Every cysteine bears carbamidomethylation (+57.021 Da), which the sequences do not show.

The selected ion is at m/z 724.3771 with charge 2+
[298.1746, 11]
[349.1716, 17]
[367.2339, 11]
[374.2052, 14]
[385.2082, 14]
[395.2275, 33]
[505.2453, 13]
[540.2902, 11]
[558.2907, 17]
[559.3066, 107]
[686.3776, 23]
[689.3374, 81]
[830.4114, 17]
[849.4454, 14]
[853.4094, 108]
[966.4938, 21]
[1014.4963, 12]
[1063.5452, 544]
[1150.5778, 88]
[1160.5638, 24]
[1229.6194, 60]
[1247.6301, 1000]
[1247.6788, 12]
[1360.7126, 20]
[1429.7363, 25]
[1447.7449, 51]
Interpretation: SLPSPIYMPIDSK (prob. 99%)
PTMs: none | Monoisotopic mass: 1446.7429 Da | Mass error: -2.2 ppm | Protein match: Uncharacterized protein (Amuc_0174, B2ULX4) | Protein positions: 80-92 | Taxon: Akkermansia muciniphila | Neutral mass: 1446.740 Da | Specificity: one end was not made by the enzyme | Order not shown by the fragments: Y7-M8, P9-I10, D11-K13
Peak annotations:
ion	m/z
b3	298.1746
y3	349.1716
internal PIY	374.2052
b4	385.2082
internal LPSP	395.2275
internal PIYM	505.2453
internal PSPIY	558.2907
y5	559.3066
y7	853.4094
y8	966.4938
y9	1063.5452
y10	1150.5778
y11-H2O	1229.6194
y11	1247.6301
y12	1360.7126
precursor	1447.7449

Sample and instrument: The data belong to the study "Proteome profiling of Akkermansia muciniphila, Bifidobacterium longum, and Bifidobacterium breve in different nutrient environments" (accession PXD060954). The sample originates from Akkermansia muciniphila ATCC BAA-835. The protein sample was treated with trypsin for digestion. Data were collected on timsTOF Pro.